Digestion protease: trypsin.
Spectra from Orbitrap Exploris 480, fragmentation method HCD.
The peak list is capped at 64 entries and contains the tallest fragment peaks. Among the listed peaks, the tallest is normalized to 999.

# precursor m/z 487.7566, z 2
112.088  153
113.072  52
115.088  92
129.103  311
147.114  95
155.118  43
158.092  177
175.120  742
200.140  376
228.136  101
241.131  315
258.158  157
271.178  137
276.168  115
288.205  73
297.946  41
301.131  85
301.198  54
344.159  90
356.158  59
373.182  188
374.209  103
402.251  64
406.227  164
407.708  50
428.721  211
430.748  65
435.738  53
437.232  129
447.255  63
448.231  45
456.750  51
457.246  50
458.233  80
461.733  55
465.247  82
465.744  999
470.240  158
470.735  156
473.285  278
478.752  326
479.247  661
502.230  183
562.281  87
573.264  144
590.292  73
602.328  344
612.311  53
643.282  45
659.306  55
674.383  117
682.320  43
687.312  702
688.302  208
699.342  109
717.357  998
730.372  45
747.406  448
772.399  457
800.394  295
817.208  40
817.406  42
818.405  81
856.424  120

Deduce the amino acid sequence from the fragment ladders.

The precursor's neutral mass is 973.499 Da, given m/z 487.7566 and charge 2+.

The y-ion series, read from the C-terminus, with a start of 19.018 (water plus a proton):
y1 175.120: +156.102 = R
y2 288.205: +113.085 = L/I
y3 402.251: +114.046 = N
y4 473.285: +71.034 = A
y5 602.328: +129.043 = E
y6 717.357: +115.029 = D
Difference between MH+ and the last y ion: 257.15 = a gap that may be E + K, or R + T (this step gives no order)

b ladder as read from the N-terminus, with a proton (1.007) as the base:
b2 258.158: +257.151 = a gap that may be E + K, or R + T (this step gives no order)
b3 373.182: +115.024 = D
b4 502.230: +129.048 = E
b5 573.264: +71.034 = A
b6 687.312: +114.048 = N
b7 800.394: +113.082 = L/I
From the final b ion to the full peptide (MH+, water subtracted): 156.10 = R

Together the steps give <257.151>DEANLR, with each open stretch written as its mass. Leu and Ile weigh the same, so both are written L.

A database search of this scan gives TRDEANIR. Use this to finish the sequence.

The gap of 257.151 is TR, calculated 257.149.
Peptide mass: 973.494 Da (calculated).

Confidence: confident
Fragment assignments:
- 717.357: y6
- 175.120: y1
- 687.312: b6
- 479.247: precursor-NH3 2+
- 772.399: a7
- 200.140: int. NI-CO
- 602.328: y5
- 478.752: precursor-H2O 2+
- 241.131: b2-NH3
- 800.394: b7
- 473.285: y4
- 428.721: y7-NH3 2+
- 373.182: b3
- 502.230: b4
- 158.092: y1-NH3
- 258.158: b2
- 112.088: Imm-R-NH3
- 573.264: b5
- 271.178: y2-NH3
- 437.232: y7 2+
- 856.424: y7-NH3
- 699.342: y6-H2O
- 228.136: int. NI
- 344.159: b6 2+
- 288.205: y2
- 402.251: y3
- 356.158: b3-NH3